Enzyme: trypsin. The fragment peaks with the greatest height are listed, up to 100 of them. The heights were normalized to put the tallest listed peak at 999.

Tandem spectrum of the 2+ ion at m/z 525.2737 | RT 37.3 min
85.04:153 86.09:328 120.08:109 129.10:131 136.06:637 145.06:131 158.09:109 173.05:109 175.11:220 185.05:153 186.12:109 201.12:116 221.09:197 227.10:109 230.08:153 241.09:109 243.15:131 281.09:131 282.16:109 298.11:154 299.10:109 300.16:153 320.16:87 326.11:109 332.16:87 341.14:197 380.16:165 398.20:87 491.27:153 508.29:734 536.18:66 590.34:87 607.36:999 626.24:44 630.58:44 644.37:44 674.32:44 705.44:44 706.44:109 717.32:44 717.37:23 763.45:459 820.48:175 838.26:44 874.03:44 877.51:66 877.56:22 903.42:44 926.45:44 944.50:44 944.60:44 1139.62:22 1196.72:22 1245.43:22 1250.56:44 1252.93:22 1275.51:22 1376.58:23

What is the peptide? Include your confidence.
1. DGGGGVVGYLR (99%)

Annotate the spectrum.
mz,ion
607.36,y5
508.29,y4
763.45,y7
86.09,imm(L/I)
175.11,y1
221.09,internal GY
820.48,y8
230.08,b3
491.27,y4-NH3
145.06,a2
173.05,b2
158.09,y1-NH3
326.11,b5-H2O
706.44,y6
320.16,internal VGY
590.34,y5-NH3
877.51,y9

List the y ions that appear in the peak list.
y1, y4, y5, y6, y7, y8 and y9.

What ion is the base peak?
m/z 607.36 = y5; the last 5 residues (VGYLR), charge 1+.

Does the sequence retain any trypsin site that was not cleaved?
None present.

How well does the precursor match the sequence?
A theoretical m/z of 525.2724 puts the error at +2.6 ppm.